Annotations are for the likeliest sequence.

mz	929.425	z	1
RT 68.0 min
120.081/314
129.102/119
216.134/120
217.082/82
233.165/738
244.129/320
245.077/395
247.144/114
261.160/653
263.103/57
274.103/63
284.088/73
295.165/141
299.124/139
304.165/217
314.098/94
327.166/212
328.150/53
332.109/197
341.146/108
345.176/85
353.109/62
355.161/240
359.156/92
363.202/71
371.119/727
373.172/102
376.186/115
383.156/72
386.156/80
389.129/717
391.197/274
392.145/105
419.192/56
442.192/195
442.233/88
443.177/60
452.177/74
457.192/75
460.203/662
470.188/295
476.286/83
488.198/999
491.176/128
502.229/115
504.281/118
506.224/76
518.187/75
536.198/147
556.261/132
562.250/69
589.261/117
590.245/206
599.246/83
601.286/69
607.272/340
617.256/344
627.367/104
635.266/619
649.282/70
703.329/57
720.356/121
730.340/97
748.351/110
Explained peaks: 120.08 (imm F), 217.08 (a2), 233.17 (internal FI-CO), 244.13 (internal SGV), 245.08 (b2), 247.14 (internal VF), 261.16 (internal FI), 274.10 (internal ESG), 295.17 (y2), 304.17 (internal GVF), 332.11 (b3), 371.12 (b4-H2O), 373.17 (internal ESGV), 389.13 (b4), 391.20 (internal SGVF), 442.23 (y3), 460.20 (a5), 470.19 (b5-H2O), 488.20 (b5), 607.27 (a6), 617.26 (b6-H2O), 635.27 (b6), 720.36 (a7), 730.34 (b7-H2O), 748.35 (b7)
Peptide matches:
  DESGVFIY 99%
Modified residues: none
Molecular formula: C43H60N8O15
Bond coverage: 6 of 7
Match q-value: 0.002
Source protein: Coatomer subunit alpha (COPA, P53621)
Residues: 536-543
Organism: Homo sapiens
Observed mass: 928.418 Da
Residues the ladder does not order: D1-E2

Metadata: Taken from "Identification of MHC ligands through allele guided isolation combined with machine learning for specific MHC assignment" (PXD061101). The sample originates from Homo sapiens. Recorded for this sample: strain: LP-1; material: cell line MHC class I immunopeptides; extract: 35% acetonitrile C18 elution. Undigested sample; no protease applied. The peptide ions were fragmented by HCD; the mass spectrometer was Q Exactive.